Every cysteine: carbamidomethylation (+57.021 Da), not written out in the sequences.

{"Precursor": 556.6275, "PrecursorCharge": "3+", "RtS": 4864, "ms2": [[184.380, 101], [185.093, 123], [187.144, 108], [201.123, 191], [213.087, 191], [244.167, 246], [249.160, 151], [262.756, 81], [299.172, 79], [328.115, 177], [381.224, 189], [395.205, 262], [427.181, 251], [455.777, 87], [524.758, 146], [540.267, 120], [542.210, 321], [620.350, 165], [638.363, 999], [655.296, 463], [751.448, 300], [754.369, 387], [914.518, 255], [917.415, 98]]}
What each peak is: y2 +PK (244.167), y3 +H (381.224), y6 +GTV (638.363), y7 +I (751.448), y8 +Y (914.518), b2 +DP (213.087), b3 +D (328.115), b4 +V (427.181), b5 +D (542.210), b6 +I (655.296), b7 +V (754.369), b8 +Y (917.415), y6-H2O (620.350), a2 (185.093), internal TV (201.123), internal GTVH (395.205), internal PDVDI (540.267)
What it could be:
* DPDVDIVYIGTVHPK, fairly high
Calculated monoisotopic mass: 1666.8566 Da
Mass error: +2.4 ppm
Cleavages seen: 10 of 14
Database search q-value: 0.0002
Species: Ramazzottius varieornatus
Observed mass: 1666.861 Da

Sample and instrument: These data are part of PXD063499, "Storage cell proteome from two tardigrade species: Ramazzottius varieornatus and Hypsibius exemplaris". Species listed for the study: Ramazzottius varieornatus and Hypsibius exemplaris. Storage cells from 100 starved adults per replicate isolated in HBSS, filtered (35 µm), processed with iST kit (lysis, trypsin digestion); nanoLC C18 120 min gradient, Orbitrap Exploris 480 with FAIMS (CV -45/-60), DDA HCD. The sample: material: storage cells; treatment: starved 48 h. Protease used: trypsin. Instrument: Orbitrap Exploris 480; fragmentation: HCD.